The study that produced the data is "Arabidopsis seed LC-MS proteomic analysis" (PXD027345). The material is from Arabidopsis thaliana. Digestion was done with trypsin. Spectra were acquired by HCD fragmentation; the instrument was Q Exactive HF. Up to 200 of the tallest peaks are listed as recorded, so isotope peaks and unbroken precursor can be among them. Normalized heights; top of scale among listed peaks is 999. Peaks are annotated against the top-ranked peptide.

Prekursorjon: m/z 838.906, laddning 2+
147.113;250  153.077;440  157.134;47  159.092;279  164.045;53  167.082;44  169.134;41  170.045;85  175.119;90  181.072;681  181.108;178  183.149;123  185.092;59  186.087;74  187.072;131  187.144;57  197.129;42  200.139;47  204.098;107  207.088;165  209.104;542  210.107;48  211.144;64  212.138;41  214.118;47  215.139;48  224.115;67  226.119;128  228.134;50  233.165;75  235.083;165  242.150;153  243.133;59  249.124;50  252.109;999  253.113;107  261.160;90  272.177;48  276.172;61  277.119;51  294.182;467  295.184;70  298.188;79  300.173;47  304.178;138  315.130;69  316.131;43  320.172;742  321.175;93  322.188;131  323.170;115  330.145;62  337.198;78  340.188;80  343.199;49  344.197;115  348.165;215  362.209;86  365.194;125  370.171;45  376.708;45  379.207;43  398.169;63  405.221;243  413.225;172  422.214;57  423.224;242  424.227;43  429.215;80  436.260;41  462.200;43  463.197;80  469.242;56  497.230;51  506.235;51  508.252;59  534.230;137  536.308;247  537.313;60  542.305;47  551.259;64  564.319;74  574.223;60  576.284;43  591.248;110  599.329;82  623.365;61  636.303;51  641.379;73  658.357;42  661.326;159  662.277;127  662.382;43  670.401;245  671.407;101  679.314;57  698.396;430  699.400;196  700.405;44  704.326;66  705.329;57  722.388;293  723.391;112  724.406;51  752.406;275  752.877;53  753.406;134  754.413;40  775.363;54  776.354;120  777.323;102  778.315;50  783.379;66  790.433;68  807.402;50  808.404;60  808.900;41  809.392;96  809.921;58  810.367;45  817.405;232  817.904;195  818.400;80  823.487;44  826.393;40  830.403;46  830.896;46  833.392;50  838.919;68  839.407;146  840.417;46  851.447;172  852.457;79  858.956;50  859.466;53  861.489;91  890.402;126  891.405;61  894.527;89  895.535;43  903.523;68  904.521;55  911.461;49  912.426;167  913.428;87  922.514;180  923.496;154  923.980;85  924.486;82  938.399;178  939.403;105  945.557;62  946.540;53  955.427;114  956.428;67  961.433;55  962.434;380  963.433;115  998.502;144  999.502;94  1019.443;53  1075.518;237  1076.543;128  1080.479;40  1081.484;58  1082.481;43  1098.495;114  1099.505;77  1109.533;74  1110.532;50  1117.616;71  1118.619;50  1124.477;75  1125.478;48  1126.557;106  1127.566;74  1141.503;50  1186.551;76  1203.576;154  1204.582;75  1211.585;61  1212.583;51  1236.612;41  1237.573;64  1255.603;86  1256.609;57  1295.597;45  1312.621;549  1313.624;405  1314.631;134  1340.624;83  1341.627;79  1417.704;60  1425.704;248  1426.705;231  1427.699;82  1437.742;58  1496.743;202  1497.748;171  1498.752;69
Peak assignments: 147.11: y1, 153.08: a1, 159.09: immonium W, 181.07: b1, 187.07: int GE, 215.14: int IE-28, 224.12: a2, 242.15: int AIG, 243.13: int IE, 249.12: int FE-28, 252.11: b2, 253.11: b2 M+1, 272.18: int WI-28, 276.17: y2-18, 277.12: int FE, 294.18: y2, 295.18: y2 M+1, 300.17: int WI, 315.13: int GEQ, 316.13: int EW, 337.20: a3, 365.19: b3, 422.21: b4, 423.22: y3, 424.23: y3 M+1, 429.22: int EWI, 462.20: int GEQF, 463.20: int FEW, 536.31: y4, 537.31: y4 M+1, 551.26: b5, 576.28: int FEWI, 679.31: b6, 722.39: y5, 723.39: y5 M+1, 826.39: b7, 938.40: b8-17, 939.40: b8-17 M+1, 955.43: b8, 956.43: b8 M+1, 998.50: y7, 999.50: y7 M+1, 1109.53: y8-17, 1110.53: y8-17 M+1, 1124.48: b9-17, 1125.48: b9-17 M+1, 1126.56: y8, 1127.57: y8 M+1, 1141.50: b9, 1237.57: b10-17, 1255.60: y9, 1256.61: y9 M+1, 1295.60: y10-17, 1312.62: y10, 1313.62: y10 M+1, 1314.63: y10 M+2, 1425.70: y11, 1426.71: y11 M+1, 1427.70: y11 M+2, 1496.74: y12, 1497.75: y12 M+1, 1498.75: y12 M+2
Assignment: [Carbamyl]-HAIGEQFEWIEFK - highly likely
PTMs: carbamylation on the N-terminus
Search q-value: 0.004
Protein match: 12S seed storage protein CRB (CRB, P15456)
Protein positions: 382-394